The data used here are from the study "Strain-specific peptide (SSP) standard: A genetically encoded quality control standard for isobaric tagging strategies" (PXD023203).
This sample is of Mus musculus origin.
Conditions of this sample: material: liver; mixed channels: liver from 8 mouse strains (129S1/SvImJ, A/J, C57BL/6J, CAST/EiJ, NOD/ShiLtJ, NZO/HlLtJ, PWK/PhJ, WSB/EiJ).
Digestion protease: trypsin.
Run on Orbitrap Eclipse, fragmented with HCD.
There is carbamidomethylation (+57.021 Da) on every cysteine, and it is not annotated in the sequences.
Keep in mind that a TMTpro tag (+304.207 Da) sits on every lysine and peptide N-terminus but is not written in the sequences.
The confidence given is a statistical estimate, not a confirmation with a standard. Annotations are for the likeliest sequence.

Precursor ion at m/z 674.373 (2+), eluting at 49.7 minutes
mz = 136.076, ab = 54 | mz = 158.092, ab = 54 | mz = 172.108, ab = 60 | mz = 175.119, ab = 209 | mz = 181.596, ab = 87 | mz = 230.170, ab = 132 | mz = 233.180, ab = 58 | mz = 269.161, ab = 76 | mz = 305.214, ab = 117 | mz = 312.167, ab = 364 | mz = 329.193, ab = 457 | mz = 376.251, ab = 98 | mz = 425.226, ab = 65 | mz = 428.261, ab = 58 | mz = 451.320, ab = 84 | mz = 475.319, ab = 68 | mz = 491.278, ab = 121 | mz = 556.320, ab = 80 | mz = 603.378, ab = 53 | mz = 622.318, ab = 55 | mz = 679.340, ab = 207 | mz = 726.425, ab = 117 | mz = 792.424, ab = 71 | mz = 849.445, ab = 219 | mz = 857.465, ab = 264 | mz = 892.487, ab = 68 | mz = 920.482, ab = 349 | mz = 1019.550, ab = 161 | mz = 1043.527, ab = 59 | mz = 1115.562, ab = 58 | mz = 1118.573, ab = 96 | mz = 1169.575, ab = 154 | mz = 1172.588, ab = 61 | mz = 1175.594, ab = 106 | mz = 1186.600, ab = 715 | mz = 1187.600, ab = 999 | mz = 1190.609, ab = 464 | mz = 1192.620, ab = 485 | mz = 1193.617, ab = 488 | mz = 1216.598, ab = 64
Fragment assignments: {"y1 +R": 175.12, "y3 +PG": 329.19, "y4 +V": 428.26, "y6 +GA": 556.32, "y8 +GL": 726.43, "y9 +M": 857.47, "b2 +GE": 491.28, "b3 +M": 622.32, "b4 +G": 679.34, "b5 +L": 792.42, "b6 +G": 849.45, "b7 +A": 920.48, "b8 +V": 1019.55, "y1-NH3": 158.09, "y3-NH3": 312.17, "a7": 892.49, "tag ion": 305.21}
First choice: GEMGLGAVPGR (0.99)
Modified residues: only the fixed ones | Chemical formula: C51[13C]7H99N15[15N]2O17S | Intensity explained: 39% | Cleavages seen: 8 of 10 | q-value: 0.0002 | Protein match: Putative hydroxypyruvate isomerase (Hyi, Q8R1F5) | Position in protein: 72-82 | Observed mass: 1346.731 Da | Order not shown by the fragments: G1-E2, P9-G10